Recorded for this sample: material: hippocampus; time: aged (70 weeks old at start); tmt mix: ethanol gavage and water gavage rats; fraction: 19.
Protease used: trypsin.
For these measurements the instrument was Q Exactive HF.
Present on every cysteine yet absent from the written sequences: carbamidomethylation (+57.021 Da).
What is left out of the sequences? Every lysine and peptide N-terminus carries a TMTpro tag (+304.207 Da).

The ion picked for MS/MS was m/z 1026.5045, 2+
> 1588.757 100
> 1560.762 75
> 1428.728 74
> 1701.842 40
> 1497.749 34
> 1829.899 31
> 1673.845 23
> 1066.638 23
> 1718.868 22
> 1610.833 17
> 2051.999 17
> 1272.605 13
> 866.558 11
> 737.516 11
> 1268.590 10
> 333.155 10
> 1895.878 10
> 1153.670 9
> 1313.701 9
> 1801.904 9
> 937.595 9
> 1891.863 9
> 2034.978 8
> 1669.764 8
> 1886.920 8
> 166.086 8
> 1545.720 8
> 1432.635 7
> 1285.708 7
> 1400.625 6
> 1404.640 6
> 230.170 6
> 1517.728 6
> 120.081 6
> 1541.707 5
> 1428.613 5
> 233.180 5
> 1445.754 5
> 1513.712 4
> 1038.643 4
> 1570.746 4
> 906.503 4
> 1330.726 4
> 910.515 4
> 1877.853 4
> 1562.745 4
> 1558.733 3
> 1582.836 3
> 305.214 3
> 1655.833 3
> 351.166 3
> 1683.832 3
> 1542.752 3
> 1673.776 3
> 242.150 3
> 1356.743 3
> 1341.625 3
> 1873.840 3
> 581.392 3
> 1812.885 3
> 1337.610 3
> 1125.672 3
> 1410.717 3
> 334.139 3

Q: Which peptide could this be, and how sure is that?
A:
1. KEAESCDCLQGF [firm]

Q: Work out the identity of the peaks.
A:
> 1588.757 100 [b8]
> 1560.762 75 [a8]
> 1428.728 74 [b7]
> 1701.842 40 [b9]
> 1497.749 34 [?]
> 1829.899 31 [b10]
> 1673.845 23 [a9]
> 1066.638 23 [b4]
> 1718.868 22 [?]
> 1610.833 17 [?]
> 2051.999 17 [prec]
> 1272.605 13 [?]
> 866.558 11 [b2]
> 737.516 11 [b1]
> 1268.590 10 [?]
> 333.155 10 [y3-H2O]
> 1895.878 10 [?]
> 1153.670 9 [b5]
> 1313.701 9 [b6]
> 1801.904 9 [a10]
> 937.595 9 [b3]
> 1891.863 9 [?]
> 2034.978 8 [?]
> 1669.764 8 [?]
> 1886.920 8 [b11]
> 166.086 8 [y1]
> 1545.720 8 [?]
> 1432.635 7 [?]
> 1285.708 7 [a6]
> 1400.625 6 [?]
> 1404.640 6 [?]
> 230.170 6 [?]
> 1517.728 6 [?]
> 120.081 6 [imm(F)]
> 1541.707 5 [?]
> 1428.613 5 [?]
> 233.180 5 [?]
> 1445.754 5 [?]
> 1513.712 4 [?]
> 1038.643 4 [a4]
> 1570.746 4 [b8-H2O]
> 906.503 4 [?]
> 1330.726 4 [?]
> 910.515 4 [?]
> 1877.853 4 [?]
> 1562.745 4 [?]
> 1558.733 3 [?]
> 1582.836 3 [?]
> 305.214 3 [tag ion]
> 1655.833 3 [?]
> 351.166 3 [y3]
> 1683.832 3 [b9-H2O]
> 1542.752 3 [?]
> 1673.776 3 [?]
> 242.150 3 [int LQ]
> 1356.743 3 [?]
> 1341.625 3 [?]
> 1873.840 3 [?]
> 581.392 3 [?]
> 1812.885 3 [b10-NH3]
> 1337.610 3 [?]
> 1125.672 3 [a5]
> 1410.717 3 [b7-H2O]
> 334.139 3 [y3-NH3]

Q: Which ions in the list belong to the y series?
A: y1 and y3.

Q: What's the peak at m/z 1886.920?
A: The peak at m/z 1886.920 is assigned to b11, which represents the first 11 residues (KEAESCDCLQG), charge 1+.

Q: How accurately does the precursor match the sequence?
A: m/z (calc) = 1026.5047; error = -0.2 ppm.